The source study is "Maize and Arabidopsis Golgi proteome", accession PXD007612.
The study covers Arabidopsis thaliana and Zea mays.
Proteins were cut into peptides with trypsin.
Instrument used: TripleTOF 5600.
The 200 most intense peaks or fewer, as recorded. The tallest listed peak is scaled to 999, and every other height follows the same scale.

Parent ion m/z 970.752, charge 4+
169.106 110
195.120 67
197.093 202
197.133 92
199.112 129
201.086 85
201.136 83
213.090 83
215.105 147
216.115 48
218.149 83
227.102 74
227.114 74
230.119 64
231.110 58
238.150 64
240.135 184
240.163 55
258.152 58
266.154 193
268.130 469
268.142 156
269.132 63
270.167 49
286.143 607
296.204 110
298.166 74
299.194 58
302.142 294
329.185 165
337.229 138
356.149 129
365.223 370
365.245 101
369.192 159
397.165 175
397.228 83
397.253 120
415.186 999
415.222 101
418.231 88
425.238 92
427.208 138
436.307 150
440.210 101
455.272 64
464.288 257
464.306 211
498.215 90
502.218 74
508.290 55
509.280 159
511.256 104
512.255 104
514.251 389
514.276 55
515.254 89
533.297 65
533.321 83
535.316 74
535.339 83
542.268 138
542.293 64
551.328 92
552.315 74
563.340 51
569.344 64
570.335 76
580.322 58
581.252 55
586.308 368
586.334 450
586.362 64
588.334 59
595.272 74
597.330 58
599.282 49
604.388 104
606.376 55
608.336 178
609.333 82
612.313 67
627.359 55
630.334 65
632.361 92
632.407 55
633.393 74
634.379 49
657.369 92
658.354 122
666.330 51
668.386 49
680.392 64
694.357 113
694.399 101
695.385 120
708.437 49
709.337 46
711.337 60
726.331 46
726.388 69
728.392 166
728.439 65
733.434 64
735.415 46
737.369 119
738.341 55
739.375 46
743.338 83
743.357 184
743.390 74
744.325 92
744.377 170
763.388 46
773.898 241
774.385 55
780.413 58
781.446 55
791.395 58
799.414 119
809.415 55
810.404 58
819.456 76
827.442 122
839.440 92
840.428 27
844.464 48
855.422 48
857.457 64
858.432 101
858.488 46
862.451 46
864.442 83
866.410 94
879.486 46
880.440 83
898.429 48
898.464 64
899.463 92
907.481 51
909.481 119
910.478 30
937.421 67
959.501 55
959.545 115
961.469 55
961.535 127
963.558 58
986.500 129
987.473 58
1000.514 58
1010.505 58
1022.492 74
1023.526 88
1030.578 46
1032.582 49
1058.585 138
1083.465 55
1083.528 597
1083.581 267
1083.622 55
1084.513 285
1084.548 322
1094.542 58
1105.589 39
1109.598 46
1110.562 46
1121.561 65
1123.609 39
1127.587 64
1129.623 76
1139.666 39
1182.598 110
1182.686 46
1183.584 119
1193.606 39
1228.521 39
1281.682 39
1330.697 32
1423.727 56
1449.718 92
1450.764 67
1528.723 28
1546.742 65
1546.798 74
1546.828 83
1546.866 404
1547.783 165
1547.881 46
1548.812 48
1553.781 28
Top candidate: (+42.01)-ATAEVQTPTVVATEEAPVVETPAPPAVVPEEAAPAAEAK
Confidence: 90%
Runners-up: -
Formula: C171H275N41O61
Intensity explained: 40%
Cleavages seen: 19 of 38
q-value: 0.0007
Order taken from the database: A1-T2, Q6-T7, T9-P22, P25-A26, P34-A35, A36-E37, A38-K39
Fragment matches:
415.186,b(4)
286.143,b(3)
1083.528,y(11)
268.130,b(3)-H2O
514.251,b(5)
365.223,internal PPAV
586.308,y(6)
1084.513,y(11) iso1
464.288,internal PPAVV
773.898,y(16)++
197.093,b(2)-H2O
266.154,internal PAP
240.135,internal AAP
743.357,b(7)
397.165,b(4)-H2O
728.392,y(8)
329.185,y(7)++
215.105,b(2)
542.268,y(11)++
356.149,internal PEE
986.500,y(10)
1183.584,y(12) iso1
1182.598,y(12)
440.210,internal PAAEA
839.440,y(9)-H2O
425.238,internal PVVE
657.369,y(7)
899.463,y(19)-H2O++
1449.718,y(15)
498.215,internal PEEAA
515.254,b(5) iso1
418.231,y(4)
1023.526,b(10)-NH3
218.149,y(2)
595.272,internal PEEAAP
1022.492,b(10)-H2O
1546.798,y(16)
1121.561,b(11)-H2O
857.457,y(9)
269.132,b(3)-H2O iso1
258.152,a(3)
1423.727,b(14)-NH3
809.415,y(17)++
726.331,b(7)-NH3
1281.682,y(13)
1193.606,b(12)-NH3
840.428,b(8)